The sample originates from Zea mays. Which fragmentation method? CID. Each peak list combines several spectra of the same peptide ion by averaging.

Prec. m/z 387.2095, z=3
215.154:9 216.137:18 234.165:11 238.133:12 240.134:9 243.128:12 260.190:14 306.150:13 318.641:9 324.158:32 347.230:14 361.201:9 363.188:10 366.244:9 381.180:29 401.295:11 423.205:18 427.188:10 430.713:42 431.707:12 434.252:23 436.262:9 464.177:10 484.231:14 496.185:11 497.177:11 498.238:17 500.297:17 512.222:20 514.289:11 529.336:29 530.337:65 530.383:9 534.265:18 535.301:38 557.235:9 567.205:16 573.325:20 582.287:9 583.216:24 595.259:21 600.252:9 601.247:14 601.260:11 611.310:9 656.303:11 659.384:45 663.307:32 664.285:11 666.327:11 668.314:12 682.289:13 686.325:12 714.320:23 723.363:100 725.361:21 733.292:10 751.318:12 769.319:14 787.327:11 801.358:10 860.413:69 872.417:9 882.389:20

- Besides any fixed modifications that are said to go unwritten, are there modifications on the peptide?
  Negative.

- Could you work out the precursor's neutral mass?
  Result 1158.607 Da; calc: (m/z − 1.00728) × 3.

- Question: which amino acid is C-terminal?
  Lysine (K).

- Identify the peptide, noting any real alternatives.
  LSVHGMTSSLK
Probability correct: 0.99

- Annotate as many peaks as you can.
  {"723.363": "y7+", "860.413": "y8+", "430.713": "y8++", "535.301": "y5+", "324.158": "internal SVH", "381.180": "internal SVHG", "434.252": "y4+", "882.389": "b9-H2O+", "498.238": "b10-H2O++", "260.190": "y2+", "347.230": "y3+", "306.150": "internal SVH-H2O", "666.327": "y6+"}

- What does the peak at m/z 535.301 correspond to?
  m/z 535.301 is assigned as y5+, that is, the last 5 residues (TSSLK), charge 1+.

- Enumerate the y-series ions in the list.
  y2, y3, y4, y5, y6, y7 and y8.

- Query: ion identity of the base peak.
  At m/z 723.363: y7+, corresponding to the last 7 residues (GMTSSLK), charge 1+.